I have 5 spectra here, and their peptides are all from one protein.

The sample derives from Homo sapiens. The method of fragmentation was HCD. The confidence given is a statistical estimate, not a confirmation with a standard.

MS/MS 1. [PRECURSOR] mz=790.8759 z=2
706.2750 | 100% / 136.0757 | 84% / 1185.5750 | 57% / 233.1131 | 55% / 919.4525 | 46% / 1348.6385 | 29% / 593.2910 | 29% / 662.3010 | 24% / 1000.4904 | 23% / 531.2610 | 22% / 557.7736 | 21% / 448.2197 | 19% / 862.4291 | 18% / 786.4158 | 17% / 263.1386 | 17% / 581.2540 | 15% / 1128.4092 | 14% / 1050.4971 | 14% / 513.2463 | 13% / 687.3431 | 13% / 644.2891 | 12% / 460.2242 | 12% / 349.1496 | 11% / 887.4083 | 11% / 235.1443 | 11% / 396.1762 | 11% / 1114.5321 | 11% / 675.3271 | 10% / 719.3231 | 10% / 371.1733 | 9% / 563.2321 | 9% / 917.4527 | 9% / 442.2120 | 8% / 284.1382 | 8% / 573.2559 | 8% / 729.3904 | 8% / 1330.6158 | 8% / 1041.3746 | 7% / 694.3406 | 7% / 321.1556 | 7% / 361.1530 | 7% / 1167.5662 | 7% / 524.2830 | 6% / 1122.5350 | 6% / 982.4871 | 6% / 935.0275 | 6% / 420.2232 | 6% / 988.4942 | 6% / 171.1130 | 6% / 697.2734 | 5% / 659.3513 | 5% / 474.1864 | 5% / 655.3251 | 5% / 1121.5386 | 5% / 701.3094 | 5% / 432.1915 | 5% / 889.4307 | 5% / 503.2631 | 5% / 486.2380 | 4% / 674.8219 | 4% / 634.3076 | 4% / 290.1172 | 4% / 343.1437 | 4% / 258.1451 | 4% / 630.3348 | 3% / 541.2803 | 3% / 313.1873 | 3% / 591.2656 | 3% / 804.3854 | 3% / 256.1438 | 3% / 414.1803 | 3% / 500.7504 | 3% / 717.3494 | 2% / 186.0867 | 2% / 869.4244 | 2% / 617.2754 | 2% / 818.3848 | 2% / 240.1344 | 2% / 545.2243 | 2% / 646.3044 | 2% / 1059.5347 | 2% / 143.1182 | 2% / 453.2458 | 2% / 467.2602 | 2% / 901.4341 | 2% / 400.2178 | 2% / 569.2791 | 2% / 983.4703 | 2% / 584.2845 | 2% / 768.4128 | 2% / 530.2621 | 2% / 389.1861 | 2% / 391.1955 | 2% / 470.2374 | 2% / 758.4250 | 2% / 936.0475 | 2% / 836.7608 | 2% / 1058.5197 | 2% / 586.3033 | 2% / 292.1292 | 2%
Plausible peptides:
- VASMAAMGPALGGAYVD | confident, 99%
Peak labels: 136.0757 imm Y, 143.1182 a2, 171.1130 b2, 186.0867 int GGA, 233.1131 y2, 235.1443 int YV-CO, 240.1344 b3-H2O, 258.1451 b3, 263.1386 int YV, 290.1172 int ASM, 292.1292 int GAY, 349.1496 int GGAY, 361.1530 int ASMA, 371.1733 b4-H2O, 389.1861 b4, 391.1955 int GAYV, 396.1762 y3, 442.2120 b5-H2O, 460.2242 b5, 467.2602 int PALGGA, 503.2631 a6, 513.2463 b6-H2O, 531.2610 b6, 581.2540 y6, 634.3076 a7, 644.2891 b7-H2O, 662.3010 b7, 694.3406 y7, 701.3094 b8-H2O, 719.3231 b8, 862.4291 y9, 887.4083 b10, 901.4341 y10-H2O, 919.4525 y10, 982.4871 b11-H2O, 1000.4904 b11, 1050.4971 y11, 1114.5321 b13, 1121.5386 y12, 1122.5350 y12 isotope, 1167.5662 b14-H2O, 1185.5750 b14, 1330.6158 b15-H2O, 1348.6385 b15

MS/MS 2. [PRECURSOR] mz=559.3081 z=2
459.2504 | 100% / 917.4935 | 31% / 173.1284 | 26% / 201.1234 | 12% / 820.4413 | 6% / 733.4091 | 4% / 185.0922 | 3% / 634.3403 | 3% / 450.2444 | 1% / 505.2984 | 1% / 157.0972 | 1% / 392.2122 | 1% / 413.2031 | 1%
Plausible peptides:
- TVPSVELSSAK | confident, 99%
Peak labels: 157.0972 int PS-CO, 173.1284 a2, 185.0922 int PS, 201.1234 b2, 392.2122 y4, 413.2031 int PSVE, 450.2444 y9-H2O(2+), 459.2504 y9(2+), 505.2984 y5, 634.3403 y6, 733.4091 y7, 820.4413 y8, 917.4935 y9

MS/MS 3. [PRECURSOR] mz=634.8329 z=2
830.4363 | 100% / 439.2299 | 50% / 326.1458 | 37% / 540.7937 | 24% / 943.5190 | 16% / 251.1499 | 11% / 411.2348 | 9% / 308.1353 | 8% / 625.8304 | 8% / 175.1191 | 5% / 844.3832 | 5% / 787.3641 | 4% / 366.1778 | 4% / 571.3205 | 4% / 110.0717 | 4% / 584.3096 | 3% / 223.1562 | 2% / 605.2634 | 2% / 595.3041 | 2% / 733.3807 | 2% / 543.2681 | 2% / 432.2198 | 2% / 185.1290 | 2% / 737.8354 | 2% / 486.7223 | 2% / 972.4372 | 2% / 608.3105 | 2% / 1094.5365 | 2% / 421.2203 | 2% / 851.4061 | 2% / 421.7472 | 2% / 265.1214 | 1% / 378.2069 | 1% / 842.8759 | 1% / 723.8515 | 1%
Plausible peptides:
- TSHLPTSLAADR | confident, 99%
Peak labels: 110.0717 imm H, 175.1191 y1, 185.1290 int LA, 223.1562 int HL-CO, 251.1499 int HL, 308.1353 b3-H2O, 326.1458 b3, 411.2348 a4, 421.2203 b4-H2O, 432.2198 y4, 439.2299 b4, 540.7937 y10(2+), 584.3096 y11(2+), 625.8304 precursor-H2O(2+), 733.3807 y7, 830.4363 y8, 943.5190 y9

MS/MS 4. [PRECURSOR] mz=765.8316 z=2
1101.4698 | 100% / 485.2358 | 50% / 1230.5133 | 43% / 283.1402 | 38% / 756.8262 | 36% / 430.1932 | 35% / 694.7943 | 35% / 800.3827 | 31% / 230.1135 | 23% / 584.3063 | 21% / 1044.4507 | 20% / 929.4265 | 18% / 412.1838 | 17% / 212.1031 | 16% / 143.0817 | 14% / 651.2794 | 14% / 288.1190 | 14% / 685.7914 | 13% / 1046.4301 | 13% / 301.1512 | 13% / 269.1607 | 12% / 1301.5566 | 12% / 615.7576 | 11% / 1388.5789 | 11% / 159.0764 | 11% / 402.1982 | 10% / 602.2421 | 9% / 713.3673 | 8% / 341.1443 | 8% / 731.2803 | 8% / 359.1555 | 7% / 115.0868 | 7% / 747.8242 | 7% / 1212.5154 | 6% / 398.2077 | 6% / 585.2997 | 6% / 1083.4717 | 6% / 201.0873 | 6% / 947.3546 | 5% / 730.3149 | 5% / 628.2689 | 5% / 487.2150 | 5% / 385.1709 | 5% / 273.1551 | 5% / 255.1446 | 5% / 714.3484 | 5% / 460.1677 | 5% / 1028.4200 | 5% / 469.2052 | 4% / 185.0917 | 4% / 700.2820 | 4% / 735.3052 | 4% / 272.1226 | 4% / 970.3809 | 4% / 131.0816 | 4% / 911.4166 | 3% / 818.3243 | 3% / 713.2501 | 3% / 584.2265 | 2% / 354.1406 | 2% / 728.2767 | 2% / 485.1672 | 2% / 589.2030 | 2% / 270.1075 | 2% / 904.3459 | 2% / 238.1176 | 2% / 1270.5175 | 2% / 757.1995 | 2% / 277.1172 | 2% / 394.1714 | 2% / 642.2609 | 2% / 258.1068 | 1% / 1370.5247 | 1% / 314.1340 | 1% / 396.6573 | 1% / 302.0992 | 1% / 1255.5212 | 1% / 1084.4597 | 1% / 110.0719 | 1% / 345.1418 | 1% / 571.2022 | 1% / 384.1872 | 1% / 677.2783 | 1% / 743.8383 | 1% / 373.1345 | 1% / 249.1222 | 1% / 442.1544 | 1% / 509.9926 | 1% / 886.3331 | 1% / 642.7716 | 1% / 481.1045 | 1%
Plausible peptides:
- AASAEGDESEVSEHL | confident, 99%
Peak labels: 110.0719 imm H, 115.0868 a2, 131.0816 int AS-CO, 143.0817 b2, 159.0764 int AS, 201.0873 int AE, 212.1031 b3-H2O, 230.1135 b3, 258.1068 int AEG, 269.1607 y2, 270.1075 int SAE-H2O, 273.1551 a4, 283.1402 b4-H2O, 288.1190 int SAE, 301.1512 b4, 302.0992 int EGD, 345.1418 int SAEG, 354.1406 int SEH, 359.1555 int ASAE, 373.1345 int AEGD, 398.2077 y3, 402.1982 a5, 412.1838 b5-H2O, 430.1932 b5, 469.2052 b6-H2O, 485.2358 y4, 487.2150 b6, 584.2265 b7-H2O, 584.3063 y5, 602.2421 b7, 615.7576 y11(2+), 651.2794 y12(2+), 685.7914 y13-H2O(2+), 694.7943 y13(2+), 700.2820 b14(2+), 730.3149 y14(2+), 731.2803 b8, 756.8262 precursor-H2O(2+), 800.3827 y7, 818.3243 b9, 911.4166 y8-H2O, 929.4265 y8, 947.3546 b10, 1028.4200 b11-H2O, 1044.4507 y9, 1046.4301 b11, 1083.4717 y10-H2O, 1101.4698 y10, 1212.5154 y11-H2O, 1230.5133 y11, 1301.5566 y12, 1388.5789 y13

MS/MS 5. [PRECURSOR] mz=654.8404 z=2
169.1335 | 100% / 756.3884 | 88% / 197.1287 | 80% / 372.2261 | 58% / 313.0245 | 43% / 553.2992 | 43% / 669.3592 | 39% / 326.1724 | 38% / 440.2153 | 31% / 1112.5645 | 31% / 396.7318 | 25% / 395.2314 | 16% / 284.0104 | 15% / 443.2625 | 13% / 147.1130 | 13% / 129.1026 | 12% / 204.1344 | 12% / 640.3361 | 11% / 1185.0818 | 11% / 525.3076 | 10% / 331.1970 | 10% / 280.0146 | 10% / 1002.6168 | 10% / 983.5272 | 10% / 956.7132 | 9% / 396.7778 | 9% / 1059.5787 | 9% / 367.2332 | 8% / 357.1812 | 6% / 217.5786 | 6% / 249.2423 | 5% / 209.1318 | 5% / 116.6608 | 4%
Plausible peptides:
- PVENISPEAPAGK | confident, 99%
Peak labels: 129.1026 y1-H2O, 147.1130 y1, 169.1335 a2, 197.1287 b2, 204.1344 y2, 326.1724 b3, 372.2261 y4, 440.2153 b4, 443.2625 y5, 525.3076 a5, 553.2992 b5, 640.3361 b6, 669.3592 y7, 756.3884 y8, 983.5272 y10, 1112.5645 y11

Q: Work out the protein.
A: Uncharacterized protein C19orf44 (C19orf44, Q9H6X5).

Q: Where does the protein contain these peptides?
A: PVENISPEAPAGK (180-192), TVPSVELSSAK (262-272), TSHLPTSLAADR (276-287), AASAEGDESEVSEHL (422-436), VASMAAMGPALGGAYVD (547-563).

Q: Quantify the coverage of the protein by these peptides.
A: 68 of 657 residues, which is 10%.